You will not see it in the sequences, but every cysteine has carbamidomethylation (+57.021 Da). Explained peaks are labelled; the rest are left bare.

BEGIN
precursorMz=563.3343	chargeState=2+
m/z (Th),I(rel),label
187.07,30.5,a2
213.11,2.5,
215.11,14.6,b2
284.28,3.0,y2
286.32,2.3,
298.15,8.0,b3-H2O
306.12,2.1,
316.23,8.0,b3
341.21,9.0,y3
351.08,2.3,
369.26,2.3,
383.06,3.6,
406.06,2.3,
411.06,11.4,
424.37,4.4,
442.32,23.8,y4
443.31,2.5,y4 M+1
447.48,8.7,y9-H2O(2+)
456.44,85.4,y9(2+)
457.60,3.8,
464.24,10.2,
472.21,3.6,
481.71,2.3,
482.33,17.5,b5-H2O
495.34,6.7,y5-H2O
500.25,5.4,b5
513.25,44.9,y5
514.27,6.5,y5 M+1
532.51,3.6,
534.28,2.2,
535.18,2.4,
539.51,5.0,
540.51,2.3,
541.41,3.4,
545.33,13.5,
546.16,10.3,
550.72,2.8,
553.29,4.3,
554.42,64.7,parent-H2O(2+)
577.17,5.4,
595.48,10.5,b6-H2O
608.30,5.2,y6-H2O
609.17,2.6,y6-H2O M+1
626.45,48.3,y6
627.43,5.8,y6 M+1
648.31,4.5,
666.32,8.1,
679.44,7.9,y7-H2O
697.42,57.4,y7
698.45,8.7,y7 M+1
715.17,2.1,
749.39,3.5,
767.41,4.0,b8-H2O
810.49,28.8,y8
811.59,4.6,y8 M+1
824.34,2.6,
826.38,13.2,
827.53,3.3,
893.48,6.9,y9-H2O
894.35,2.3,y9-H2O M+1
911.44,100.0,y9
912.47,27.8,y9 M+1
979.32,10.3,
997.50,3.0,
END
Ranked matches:
#1 TITLALATGHK (99%)
Modifications: none; Precursor error: -1.2 ppm; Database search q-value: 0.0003; Order not fixed by the main ion series: T1-I2, H10-K11

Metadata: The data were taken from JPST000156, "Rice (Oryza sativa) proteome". Sample from Oryza sativa. Experimental condition: material: undifferentiated cultured cells; extract: tryptic digest. Digestion enzyme: trypsin. Mass spectrometer used: LTQ Orbitrap. Fragment m/z values are accurate only to about 0.5.